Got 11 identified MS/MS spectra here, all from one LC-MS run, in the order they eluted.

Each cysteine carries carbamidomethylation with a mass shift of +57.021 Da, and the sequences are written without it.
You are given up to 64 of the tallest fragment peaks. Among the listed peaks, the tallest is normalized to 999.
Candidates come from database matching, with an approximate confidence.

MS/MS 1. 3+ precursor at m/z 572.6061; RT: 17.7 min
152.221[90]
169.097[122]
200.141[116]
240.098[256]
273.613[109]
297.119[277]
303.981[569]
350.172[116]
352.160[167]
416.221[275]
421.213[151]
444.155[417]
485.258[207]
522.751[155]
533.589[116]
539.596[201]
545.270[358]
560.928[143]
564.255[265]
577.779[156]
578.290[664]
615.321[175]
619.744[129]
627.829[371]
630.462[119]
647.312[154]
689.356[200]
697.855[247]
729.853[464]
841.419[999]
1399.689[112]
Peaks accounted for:
m/z 416.221: y4+
m/z 615.321: y6+ +AQ
m/z 841.419: y8+ +PE
m/z 421.213: y8++
m/z 485.258: y9++ +K
m/z 578.290: y11++ +GE
m/z 627.829: y12++ +V
m/z 729.853: y14++ +GM(ox)
m/z 697.855: y14-CH4SO++
m/z 240.098: b2-H2O+
m/z 297.119: b3-H2O+
m/z 444.155: b4-H2O+
Proposed peptides:
1. EQGM(ox)VGEKPEAQGPSR (strong, 90%)
Species: Bos taurus

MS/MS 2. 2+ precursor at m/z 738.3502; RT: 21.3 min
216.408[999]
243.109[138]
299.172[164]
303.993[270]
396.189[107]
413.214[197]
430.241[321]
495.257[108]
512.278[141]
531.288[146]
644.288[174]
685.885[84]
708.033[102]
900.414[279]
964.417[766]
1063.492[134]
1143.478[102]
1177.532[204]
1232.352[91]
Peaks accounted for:
m/z 430.241: y4+
m/z 531.288: y5+ +T
m/z 964.417: y9+
m/z 1063.492: y10+ +V
m/z 1177.532: y11+ +N
m/z 299.172: b3+ +AVQ
m/z 413.214: b4+ +N
m/z 512.278: b5+ +V
m/z 900.414: y9-CH4SO+
m/z 644.288: y12-H2O++
m/z 396.189: b4-NH3+
m/z 495.257: b5-NH3+
m/z 243.109: int QN
Proposed peptides:
1. AVQNVGNM(ox)DTPASR (strong, 90%)
Species: Bos taurus

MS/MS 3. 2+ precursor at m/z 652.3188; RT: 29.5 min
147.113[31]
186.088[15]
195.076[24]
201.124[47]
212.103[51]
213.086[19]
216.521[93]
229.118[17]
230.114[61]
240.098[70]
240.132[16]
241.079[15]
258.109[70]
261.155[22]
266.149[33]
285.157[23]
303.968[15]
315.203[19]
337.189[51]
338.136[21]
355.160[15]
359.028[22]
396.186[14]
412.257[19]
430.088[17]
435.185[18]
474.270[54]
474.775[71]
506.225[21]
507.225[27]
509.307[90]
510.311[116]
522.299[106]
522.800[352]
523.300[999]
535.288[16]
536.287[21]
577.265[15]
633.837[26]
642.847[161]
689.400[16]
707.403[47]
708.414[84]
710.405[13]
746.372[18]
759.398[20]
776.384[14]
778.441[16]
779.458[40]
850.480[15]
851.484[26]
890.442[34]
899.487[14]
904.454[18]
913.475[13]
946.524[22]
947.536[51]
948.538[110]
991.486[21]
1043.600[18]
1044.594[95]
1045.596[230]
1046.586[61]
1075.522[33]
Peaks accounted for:
m/z 147.113: y1+ +K
m/z 261.155: y2+ +N
m/z 759.398: y6+
m/z 890.442: y7+ +M
m/z 1075.522: y9+ +GQ
m/z 229.118: b2+ +EV
m/z 396.186: b4-H2O+
m/z 201.124: a2+
Proposed peptides:
1. EVGQMEQQINK (strong, 90%)
Species: Bos taurus
Probably mixed in: QEPPAAPTPPPAK (2+, m/z 650.85): b2+ 258.109, y3+ 315.203, b3+ 355.160, y4+ 412.257, y5+ 509.307, y7+ 707.403, y8+ 778.441

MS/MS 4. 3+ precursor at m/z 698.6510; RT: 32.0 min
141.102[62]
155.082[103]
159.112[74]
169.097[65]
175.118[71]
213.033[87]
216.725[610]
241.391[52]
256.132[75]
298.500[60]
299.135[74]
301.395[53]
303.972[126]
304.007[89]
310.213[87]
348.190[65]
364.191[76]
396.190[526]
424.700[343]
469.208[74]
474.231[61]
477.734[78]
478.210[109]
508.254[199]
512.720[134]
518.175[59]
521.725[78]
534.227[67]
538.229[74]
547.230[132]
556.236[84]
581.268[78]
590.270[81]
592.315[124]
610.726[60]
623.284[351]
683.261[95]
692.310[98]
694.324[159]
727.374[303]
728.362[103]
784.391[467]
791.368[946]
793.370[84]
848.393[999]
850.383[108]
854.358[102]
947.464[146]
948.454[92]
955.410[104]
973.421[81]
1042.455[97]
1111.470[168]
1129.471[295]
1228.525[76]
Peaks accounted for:
m/z 175.118: y1+ +R
m/z 508.254: y4+ +SVM(ox)
m/z 623.284: y5+ +D
m/z 694.324: y6+ +A
m/z 791.368: y7+ +P
m/z 848.393: y8+ +G
m/z 424.700: y8++
m/z 947.464: y9+ +V
m/z 474.231: y9++
m/z 299.135: b4+
m/z 396.190: b5+ +P
m/z 973.421: b12+
m/z 727.374: y7-CH4SO+
m/z 784.391: y8-CH4SO+
m/z 854.358: b11-H2O+
m/z 955.410: b12-H2O+
m/z 1042.455: b13-H2O+
m/z 1129.471: b14-H2O+
m/z 1228.525: b15-H2O+
m/z 141.102: int PA-CO
m/z 155.082: int GP
m/z 169.097: int PA
m/z 256.132: int GPT
Proposed peptides:
1. SGPGPTSGSGSTSSVGPADSVM(ox)R (strong, 90%)
Species: Bos taurus

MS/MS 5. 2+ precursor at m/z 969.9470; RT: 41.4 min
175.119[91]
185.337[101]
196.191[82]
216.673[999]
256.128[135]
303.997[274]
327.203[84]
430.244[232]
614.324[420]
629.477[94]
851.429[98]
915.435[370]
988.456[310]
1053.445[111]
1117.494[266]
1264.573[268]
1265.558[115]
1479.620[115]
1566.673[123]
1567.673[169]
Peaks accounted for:
m/z 175.119: y1+ +R
m/z 430.244: y4+ +PSA
m/z 614.324: y6+ +PS
m/z 915.435: y9+ +GPM(ox)
m/z 1117.494: y11+ +SD
m/z 1264.573: y12+ +F
m/z 1566.673: y15+ +SSQ
m/z 256.128: b3-H2O+
m/z 1567.673: y15+ isotope
Proposed peptides:
1. VSSVSSQFSDGPM(ox)PSPSAR (strong, 90%)
Species: Bos taurus

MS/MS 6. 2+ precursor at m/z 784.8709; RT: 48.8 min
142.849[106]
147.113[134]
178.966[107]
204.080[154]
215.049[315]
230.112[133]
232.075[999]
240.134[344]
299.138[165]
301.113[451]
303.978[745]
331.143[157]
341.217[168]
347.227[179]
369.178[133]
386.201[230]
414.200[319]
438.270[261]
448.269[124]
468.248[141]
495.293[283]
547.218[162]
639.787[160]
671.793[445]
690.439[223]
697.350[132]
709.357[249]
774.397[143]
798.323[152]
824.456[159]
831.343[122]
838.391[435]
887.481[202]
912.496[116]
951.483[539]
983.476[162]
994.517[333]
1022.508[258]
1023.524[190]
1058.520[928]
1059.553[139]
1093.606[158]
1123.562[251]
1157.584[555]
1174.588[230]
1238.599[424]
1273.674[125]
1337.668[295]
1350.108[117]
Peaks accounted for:
m/z 147.113: y1+ +K
m/z 347.227: y3+ +SL
m/z 448.269: y4+ +T
m/z 709.357: y6+ +NM(ox)
m/z 838.391: y7+ +E
m/z 951.483: y8+ +L
m/z 1022.508: y9+ +A
m/z 1123.562: y10+ +T
m/z 1238.599: y11+ +D
m/z 1337.668: y12+ +V
m/z 232.075: b2+ +AC
m/z 331.143: b3+ +V
m/z 547.218: b5+ +DT
m/z 774.397: y7-CH4SO+
m/z 887.481: y8-CH4SO+
m/z 1174.588: y11-CH4SO+
m/z 204.080: a2+
Proposed peptides:
1. ACVDTALENM(ox)TSLK (very strong, 99%)
Species: Bos taurus

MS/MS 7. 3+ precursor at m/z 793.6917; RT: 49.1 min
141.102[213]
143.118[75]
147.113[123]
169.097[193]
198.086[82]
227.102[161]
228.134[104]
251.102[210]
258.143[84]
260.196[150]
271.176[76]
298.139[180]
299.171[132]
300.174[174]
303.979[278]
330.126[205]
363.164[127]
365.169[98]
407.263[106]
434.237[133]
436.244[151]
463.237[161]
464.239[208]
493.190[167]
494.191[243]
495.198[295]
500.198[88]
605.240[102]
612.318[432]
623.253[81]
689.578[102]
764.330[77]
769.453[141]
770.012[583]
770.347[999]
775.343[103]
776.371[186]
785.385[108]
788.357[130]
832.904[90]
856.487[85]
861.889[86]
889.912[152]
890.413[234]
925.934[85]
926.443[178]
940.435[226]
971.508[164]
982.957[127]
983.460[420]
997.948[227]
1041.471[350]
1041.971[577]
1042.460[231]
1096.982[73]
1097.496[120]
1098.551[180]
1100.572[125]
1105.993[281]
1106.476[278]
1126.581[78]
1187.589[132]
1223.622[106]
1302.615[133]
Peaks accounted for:
m/z 147.113: y1+ +K
m/z 260.196: y2+ +L
m/z 407.263: y3+ +F
m/z 889.912: y15++
m/z 940.435: y16++ +T
m/z 997.948: y17++ +D
m/z 1041.471: y18++ +S
m/z 1105.993: y19++ +E
m/z 770.012: y20+++ +P
m/z 169.097: b2+ +AP
m/z 298.139: b3+ +E
m/z 500.198: b5+ +SD
m/z 1096.982: y19-H2O++
m/z 141.102: a2+
m/z 770.347: y20+++ isotope
m/z 890.413: y15++ isotope
m/z 1041.971: y18++ isotope
Proposed peptides:
1. APESDTGDEEQDQERDAVFLK (strong, 90%)
Species: Bos taurus

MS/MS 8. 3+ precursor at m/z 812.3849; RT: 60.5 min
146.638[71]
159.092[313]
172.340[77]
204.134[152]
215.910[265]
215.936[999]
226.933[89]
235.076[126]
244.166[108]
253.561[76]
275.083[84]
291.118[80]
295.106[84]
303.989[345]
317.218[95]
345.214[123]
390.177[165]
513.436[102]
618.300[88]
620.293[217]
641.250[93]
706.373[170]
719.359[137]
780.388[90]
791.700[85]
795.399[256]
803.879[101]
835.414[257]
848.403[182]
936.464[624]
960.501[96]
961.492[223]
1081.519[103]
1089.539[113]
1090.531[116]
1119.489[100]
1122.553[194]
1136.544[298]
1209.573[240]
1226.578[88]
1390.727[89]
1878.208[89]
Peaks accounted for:
m/z 204.134: y2+ +GK
m/z 317.218: y3+ +L
m/z 706.373: y7+
m/z 835.414: y8+ +E
m/z 936.464: y9+ +T
m/z 1122.553: y10+ +W
m/z 1209.573: y11+ +S
m/z 795.399: b7+
m/z 159.092: imm W
Proposed peptides:
1. ESQSHLLTDSQSWTENSTSLGK (strong, 90%)
Species: Bos taurus

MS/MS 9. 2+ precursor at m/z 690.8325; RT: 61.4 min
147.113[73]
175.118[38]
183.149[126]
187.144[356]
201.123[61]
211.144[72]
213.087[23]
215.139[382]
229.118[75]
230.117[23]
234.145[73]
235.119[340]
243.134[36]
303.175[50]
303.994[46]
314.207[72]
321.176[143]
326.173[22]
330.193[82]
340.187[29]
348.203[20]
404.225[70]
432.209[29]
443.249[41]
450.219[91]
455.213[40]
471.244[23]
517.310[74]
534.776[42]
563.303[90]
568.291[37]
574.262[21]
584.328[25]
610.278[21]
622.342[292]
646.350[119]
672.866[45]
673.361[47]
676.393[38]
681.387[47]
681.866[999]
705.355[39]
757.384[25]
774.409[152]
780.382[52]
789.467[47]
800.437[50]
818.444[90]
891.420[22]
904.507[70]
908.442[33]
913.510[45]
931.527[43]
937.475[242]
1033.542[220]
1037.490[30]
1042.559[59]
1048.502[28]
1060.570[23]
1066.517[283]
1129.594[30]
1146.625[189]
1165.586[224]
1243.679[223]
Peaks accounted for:
m/z 175.118: y1+ +R
m/z 610.278: y4+ +QFC
m/z 780.382: y6+ +GL
m/z 908.442: y7+ +Q
m/z 1037.490: y8+ +E
m/z 891.420: y7-NH3+
m/z 213.087: b2-H2O+
m/z 326.173: b3-H2O+
m/z 455.213: b4-H2O+
Proposed peptides:
1. ETLEQGLQFCR (strong, 90%)
Species: Bos taurus
Probably mixed in: HPIEDLIIESSK (2+, m/z 690.87): y1+ 147.113, y2+ 234.145, b2+ 235.119, y3+ 321.176, b3+ 348.203, y4+ 450.219, y5+ 563.303, y6+ 676.393, b6+ 705.355, b7+ 818.444, b8+ 931.527, y9+ 1033.542, b9+ 1060.570, y10+ 1146.625, y11+ 1243.679

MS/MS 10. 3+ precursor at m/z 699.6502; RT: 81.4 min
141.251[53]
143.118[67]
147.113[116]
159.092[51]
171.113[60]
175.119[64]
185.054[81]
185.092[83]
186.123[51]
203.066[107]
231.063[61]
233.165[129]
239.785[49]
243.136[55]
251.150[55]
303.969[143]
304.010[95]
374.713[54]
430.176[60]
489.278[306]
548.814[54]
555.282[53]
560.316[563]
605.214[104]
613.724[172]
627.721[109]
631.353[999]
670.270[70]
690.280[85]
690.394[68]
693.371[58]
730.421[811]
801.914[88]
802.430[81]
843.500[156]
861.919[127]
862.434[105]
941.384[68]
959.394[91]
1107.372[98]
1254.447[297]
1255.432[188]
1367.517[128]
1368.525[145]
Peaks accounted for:
m/z 175.119: y1+ +R
m/z 489.278: y4+ +SNL
m/z 560.316: y5+ +A
m/z 631.353: y6+ +A
m/z 730.421: y7+ +V
m/z 843.500: y8+ +I
m/z 231.063: b2+ +DD
m/z 1107.372: b9+
m/z 1254.447: b10+ +F
m/z 627.721: b10++
m/z 1367.517: b11+ +I
m/z 203.066: a2+
m/z 143.118: int VA-CO
m/z 171.113: int VA
m/z 1368.525: b11+ isotope
Proposed peptides:
1. DDDTNFHM(ox)DFIVAASNLR (strong, 90%)
Species: Bos taurus

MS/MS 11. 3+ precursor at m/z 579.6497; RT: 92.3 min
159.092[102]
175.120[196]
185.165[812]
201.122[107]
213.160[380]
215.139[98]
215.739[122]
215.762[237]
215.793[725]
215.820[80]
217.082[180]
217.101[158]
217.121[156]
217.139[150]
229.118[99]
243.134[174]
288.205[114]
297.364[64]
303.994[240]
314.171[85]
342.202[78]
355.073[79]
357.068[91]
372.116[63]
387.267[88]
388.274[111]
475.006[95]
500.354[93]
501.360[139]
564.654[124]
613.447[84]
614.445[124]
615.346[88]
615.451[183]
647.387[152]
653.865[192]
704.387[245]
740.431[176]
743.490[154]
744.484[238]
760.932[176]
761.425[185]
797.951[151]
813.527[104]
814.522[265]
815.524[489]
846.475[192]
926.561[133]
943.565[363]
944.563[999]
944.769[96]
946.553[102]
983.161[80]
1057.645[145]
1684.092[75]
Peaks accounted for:
m/z 175.120: y1+ +R
m/z 288.205: y2+ +L
m/z 647.387: y5+ +PVY
m/z 653.865: y11++
m/z 704.387: y12++ +T
m/z 760.932: y13++ +L
m/z 217.082: b2+ +TD
Proposed peptides:
1. TDLTGAFRLDPVYLR (strong, 90%)
Species: Bos taurus

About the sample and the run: The analysed material came from Bos taurus. Tissue homogenised with beads, protein extracted and digested with the PreOmics iST kit; peptides in 3% acetonitrile/0.1% formic acid analysed by label-free nanoLC-MS/MS on an M-Class UPLC coupled to a Q Exactive HF-X; MaxQuant/Andromeda search. Conditions of this sample: material: hypothalamic arcuate nucleus. Digestion: trypsin. Note that fragmentation was by HCD.